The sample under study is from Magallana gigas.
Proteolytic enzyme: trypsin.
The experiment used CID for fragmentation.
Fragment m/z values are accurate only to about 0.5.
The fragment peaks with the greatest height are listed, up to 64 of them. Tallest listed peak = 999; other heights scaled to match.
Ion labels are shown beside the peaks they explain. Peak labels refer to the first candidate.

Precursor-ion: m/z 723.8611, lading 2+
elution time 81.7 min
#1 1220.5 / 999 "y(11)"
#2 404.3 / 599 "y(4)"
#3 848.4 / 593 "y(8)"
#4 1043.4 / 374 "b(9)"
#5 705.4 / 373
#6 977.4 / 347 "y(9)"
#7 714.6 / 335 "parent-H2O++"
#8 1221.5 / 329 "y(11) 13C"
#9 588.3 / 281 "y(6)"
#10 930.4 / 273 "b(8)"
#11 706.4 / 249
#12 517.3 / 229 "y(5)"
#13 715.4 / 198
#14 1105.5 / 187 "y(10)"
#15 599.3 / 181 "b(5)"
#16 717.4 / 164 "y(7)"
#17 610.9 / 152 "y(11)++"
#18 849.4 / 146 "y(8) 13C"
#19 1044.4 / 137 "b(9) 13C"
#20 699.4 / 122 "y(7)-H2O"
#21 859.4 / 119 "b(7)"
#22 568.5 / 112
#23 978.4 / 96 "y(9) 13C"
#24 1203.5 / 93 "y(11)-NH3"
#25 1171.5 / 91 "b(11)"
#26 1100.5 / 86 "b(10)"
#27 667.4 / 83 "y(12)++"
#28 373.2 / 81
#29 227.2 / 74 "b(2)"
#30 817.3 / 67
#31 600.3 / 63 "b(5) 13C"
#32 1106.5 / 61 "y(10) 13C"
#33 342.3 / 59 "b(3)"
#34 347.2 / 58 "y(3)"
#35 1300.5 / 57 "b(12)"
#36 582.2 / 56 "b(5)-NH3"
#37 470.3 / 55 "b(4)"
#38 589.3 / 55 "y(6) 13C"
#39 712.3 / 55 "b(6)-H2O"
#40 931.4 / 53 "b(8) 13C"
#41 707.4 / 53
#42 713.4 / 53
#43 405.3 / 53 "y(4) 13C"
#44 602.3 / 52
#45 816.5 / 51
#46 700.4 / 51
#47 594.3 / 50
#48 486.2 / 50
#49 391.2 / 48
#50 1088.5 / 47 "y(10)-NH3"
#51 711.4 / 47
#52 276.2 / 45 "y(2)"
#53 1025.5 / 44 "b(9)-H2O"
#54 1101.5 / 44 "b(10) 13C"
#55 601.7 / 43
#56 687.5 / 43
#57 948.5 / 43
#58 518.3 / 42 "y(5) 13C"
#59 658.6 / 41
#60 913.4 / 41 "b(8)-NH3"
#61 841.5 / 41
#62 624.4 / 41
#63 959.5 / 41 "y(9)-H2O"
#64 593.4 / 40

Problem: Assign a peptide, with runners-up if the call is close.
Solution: IIDQEMEAIGAEK (0.99)

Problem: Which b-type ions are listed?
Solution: b2, b3, b4, b5, b7, b8, b9, b10, b11 and b12.